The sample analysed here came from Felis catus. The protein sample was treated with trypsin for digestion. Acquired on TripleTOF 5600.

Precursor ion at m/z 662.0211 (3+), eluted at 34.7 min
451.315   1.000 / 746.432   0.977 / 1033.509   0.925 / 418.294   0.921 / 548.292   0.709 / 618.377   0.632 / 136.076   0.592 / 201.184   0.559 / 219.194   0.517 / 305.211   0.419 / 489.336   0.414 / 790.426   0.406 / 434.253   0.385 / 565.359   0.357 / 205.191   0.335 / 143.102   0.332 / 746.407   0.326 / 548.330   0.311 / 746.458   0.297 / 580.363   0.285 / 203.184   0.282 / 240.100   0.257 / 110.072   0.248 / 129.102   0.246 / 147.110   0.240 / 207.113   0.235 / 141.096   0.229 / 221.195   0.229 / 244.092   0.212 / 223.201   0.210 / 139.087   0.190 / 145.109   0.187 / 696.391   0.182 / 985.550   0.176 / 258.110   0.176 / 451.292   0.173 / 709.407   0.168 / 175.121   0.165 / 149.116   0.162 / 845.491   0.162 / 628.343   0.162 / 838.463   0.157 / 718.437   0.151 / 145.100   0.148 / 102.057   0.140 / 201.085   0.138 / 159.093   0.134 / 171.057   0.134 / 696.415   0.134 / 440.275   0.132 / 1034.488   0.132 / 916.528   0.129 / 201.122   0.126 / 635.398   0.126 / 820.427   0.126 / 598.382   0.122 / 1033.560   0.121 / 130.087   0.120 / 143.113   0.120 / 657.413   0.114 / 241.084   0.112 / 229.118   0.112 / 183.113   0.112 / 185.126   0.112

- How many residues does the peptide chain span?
  12 residues long.

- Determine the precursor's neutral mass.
  Taking the proton mass 1.00728 off the m/z and then multiplying by 3 gives 1983.041 Da.

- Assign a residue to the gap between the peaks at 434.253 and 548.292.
  The distance between the peaks is 114.039, which fits the residue mass of asparagine (N), 114.043.

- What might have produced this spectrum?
  [+304.2054]-ENLEQDIAAMNK[+304.2054], high

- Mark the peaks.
  - y1+, 451.315
- b6+, 1033.509
- b2+, 548.292
- tag ion, 305.211
- b4+, 790.426
- b1+, 434.253
- y2+, 565.359
- y2-NH3+, 548.330
- y3+, 696.391
- y5+, 838.463

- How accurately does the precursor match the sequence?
  The theoretical value, m/z 662.0258, yields a relative error of -7.1 ppm.

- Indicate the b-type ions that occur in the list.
  b1, b2, b4 and b6.

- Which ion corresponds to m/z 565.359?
  Assignment for m/z 565.359: y2+, i.e. the last 2 residues (NK), charge 1+.